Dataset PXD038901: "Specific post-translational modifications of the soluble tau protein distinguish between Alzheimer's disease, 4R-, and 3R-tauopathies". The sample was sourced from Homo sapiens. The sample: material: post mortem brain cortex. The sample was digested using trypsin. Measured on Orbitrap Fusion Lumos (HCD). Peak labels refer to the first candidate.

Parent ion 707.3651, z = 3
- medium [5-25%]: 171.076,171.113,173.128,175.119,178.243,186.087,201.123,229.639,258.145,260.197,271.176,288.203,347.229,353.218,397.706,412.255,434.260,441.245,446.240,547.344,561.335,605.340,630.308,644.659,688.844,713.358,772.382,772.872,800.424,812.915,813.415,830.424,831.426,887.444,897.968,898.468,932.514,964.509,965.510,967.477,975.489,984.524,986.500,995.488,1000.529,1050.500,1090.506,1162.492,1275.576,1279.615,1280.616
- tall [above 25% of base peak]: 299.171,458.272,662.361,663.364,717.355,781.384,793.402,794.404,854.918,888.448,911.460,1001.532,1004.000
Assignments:
| m/z | ion |
|---|---|
| 260.197 | y2 +LK |
| 347.229 | y3 +S |
| 434.260 | y4 +S |
| 547.344 | y5 +L |
| 688.844 | y13(2+) |
| 717.355 | y14(2+) +G |
| 781.384 | y15(2+) +Q |
| 854.918 | y16(2+) +F |
| 911.460 | y17(2+) +L |
| 975.489 | y18(2+) +Q |
| 1004.000 | y19(2+) +G |
| 171.113 | b2 +IG |
| 299.171 | b3 +Q |
| 412.255 | b4 +L |
| 898.468 | b9 |
| 772.382 | y15-H2O(2+) |
| 772.872 | y15-NH3(2+) |
| 995.488 | y19-NH3(2+) |
| 271.176 | a3 |
| 173.128 | LS-CO internal |
| 186.087 | GQ internal |
| 201.123 | LS internal |
| 446.240 | GQLF internal |
Hits:
- IGQLFQGPGRDSAMDLSSLK (high)
Elemental formula: C91H150N26O30S | Monoisotopic mass: 2119.0732 Da | Precursor mass error: +0.1 ppm | Matched intensity: 41% | Bond coverage: 12 of 19 | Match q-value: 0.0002 | Source protein: Protein bassoon (BSN, Q9UPA5) | Protein's organism: Homo sapiens | Measured neutral mass: 2119.073 Da